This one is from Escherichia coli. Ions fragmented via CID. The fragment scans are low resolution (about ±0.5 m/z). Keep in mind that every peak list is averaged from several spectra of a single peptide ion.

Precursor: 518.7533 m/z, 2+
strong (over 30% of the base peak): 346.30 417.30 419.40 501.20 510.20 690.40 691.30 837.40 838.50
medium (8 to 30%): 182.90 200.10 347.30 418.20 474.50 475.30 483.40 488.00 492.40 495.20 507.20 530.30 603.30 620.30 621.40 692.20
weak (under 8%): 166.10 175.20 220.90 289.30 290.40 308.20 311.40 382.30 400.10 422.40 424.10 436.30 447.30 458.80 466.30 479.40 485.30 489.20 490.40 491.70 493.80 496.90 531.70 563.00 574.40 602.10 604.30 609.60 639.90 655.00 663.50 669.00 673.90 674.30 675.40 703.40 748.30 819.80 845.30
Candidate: AQFC(cam)LAGNR
Confidence in the match: 0.99
Mods: carbamidomethylation on C4
Theoretical neutral mass: 1035.4920 Da
Intensity explained: 53%
Protein match: L-2-hydroxyglutarate dehydrogenase (lhgD, P37339)
Ions assigned: 175.20 -> y1+, 200.10 -> b2+, 289.30 -> y2+, 346.30 -> y3+, 417.30 -> y4+, 418.20 -> y4+ M+1, 419.40 -> y7++, 483.40 -> y8++, 507.20 -> b4+, 530.30 -> y5+, 603.30 -> b5-NH3+, 620.30 -> b5+, 674.30 -> b6-NH3+, 675.40 -> b6-NH3+ M+1, 690.40 -> y6+, 748.30 -> b7+, 837.40 -> y7+, 838.50 -> y7+ M+1, 845.30 -> b8-NH3+